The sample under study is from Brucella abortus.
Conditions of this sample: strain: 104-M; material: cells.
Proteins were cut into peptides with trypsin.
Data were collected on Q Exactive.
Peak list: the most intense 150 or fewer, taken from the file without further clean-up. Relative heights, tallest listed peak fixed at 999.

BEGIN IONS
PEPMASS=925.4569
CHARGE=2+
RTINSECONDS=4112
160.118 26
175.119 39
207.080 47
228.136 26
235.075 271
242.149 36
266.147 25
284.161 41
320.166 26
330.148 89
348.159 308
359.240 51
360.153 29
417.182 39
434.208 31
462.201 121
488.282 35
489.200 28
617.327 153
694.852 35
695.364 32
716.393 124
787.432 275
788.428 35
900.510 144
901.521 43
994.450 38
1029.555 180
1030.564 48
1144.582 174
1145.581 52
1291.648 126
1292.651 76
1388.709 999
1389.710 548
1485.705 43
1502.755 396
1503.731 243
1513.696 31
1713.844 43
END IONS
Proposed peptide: M(+15.99)SINPFDEIAVEEAIR
How sure: very strong, 99%
Also possible: -
PTMs: oxidation on M1 | Calculated mass: 1848.8928 Da | Precursor error: +3.5 ppm | Matched intensity: 89% | Backbone bonds with an ion: 13 of 15 | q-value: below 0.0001 | From protein: Electron transfer flavoprotein subunit beta (etfB, Q57AT3) | Position in protein: 33-48 | Organism: Brucella abortus | Precursor neutral mass: 1848.899 Da | Order not fixed by the main ion series: M1-S2, A14-I15
Annotated peaks: y1+ = 175.119, a2+ = 207.080, internal IN = 228.136, b2+ = 235.075, b3-CH4SO+ = 284.161, a3+ = 320.166, b3-H2O+ = 330.148, b3+ = 348.159, y3+ = 359.240, internal PFD = 360.153, a4+ = 434.208, b4+ = 462.201, y4+ = 488.282, internal PFDE = 489.200, y5+ = 617.327, y12++ = 694.852, y6+ = 716.393, y7+ = 787.432, y8+ = 900.510, y8+ isotope = 901.521, y9+ = 1029.555, y9+ isotope = 1030.564, y10+ = 1144.582, y10+ isotope = 1145.581, y11+ = 1291.648, y11+ isotope = 1292.651, y12+ = 1388.709, y12+ isotope = 1389.710, y13-NH3+ = 1485.705, y13+ = 1502.755